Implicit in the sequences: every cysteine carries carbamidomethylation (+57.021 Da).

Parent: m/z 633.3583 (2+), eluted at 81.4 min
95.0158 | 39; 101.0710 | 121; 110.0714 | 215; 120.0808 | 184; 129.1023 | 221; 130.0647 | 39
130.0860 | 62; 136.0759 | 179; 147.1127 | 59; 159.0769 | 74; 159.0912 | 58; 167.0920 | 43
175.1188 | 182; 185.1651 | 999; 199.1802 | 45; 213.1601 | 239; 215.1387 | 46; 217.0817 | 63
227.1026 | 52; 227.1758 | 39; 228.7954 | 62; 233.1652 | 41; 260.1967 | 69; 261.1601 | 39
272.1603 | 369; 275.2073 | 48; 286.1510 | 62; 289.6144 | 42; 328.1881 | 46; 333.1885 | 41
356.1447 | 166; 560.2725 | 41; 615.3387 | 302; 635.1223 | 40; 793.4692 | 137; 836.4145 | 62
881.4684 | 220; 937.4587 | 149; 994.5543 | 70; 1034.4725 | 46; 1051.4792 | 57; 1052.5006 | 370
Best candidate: TGLIYQISDKK (confidence 0.99)
Chemical formula: C57H96N14O18
Monoisotopic mass: 1264.7027 Da
Bond coverage: 5 of 10
Source protein: Apyrase apy-1 (apy-1, Q19202)
Position in protein: 135-145
Taxon: Caenorhabditis elegans
Precursor neutral mass: 1264.702 Da
Residues whose order the peaks leave open: T1-G2, Y5-D9
Ion assignments: 101.0710 immonium Q, 129.1023 y1-H2O, 130.0860 y1-NH3, 136.0759 immonium Y, 147.1127 y1, 159.0769 b2, 272.1603 b3, 275.2073 y2, 881.4684 y7, 994.5543 y8

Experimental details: Sample species: Caenorhabditis elegans. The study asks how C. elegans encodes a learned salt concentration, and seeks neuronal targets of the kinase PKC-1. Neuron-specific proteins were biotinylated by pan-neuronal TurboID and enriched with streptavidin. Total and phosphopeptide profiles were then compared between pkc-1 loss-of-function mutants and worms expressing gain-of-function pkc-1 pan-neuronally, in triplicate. Recorded for this sample: material: whole animals, neuronal proteins labelled by TurboID; genotype: pan-neuronal pkc-1(A160E) gain of function; pan-neuronal TurboID; time: young adult; extract: streptavidin-enriched proteins, total peptides. Protease: trypsin. Fragmentation was carried out by HCD, with Q Exactive HF as the instrument.